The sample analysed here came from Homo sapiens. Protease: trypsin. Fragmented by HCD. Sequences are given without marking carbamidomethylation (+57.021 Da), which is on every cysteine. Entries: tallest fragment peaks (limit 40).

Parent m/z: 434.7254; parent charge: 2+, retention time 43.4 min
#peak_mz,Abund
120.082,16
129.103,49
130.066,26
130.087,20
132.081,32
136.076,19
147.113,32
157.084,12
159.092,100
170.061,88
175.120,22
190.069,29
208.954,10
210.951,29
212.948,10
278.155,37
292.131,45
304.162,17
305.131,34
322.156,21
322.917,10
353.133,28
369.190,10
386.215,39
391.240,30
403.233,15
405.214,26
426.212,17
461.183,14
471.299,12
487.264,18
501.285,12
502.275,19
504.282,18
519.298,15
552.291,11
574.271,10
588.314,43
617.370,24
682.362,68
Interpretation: WYQIMK
Estimated probability: 0.99
Alternative assignments: n/a
Modified residues: none; Formula: C42H61N9O9S; Theoretical neutral mass: 867.4313 Da; Precursor error: +5.7 ppm; Bonds covered: 5 of 5; Precursor neutral mass: 867.436 Da
Explained peaks:
- imm W, 159.092
- y5, 682.362
- y1-H2O, 129.103
- y2, 278.155
- y1, 147.113
- y3, 391.240
- YQI internal, 405.214
- a2, 322.156
- y1-NH3, 130.087
- y4-NH3, 502.275
- imm Y, 136.076
- prec-NH3++, 426.212
- y4, 519.298
- b3-NH3, 461.183
- y4-H2O, 501.285
- b4-NH3, 574.271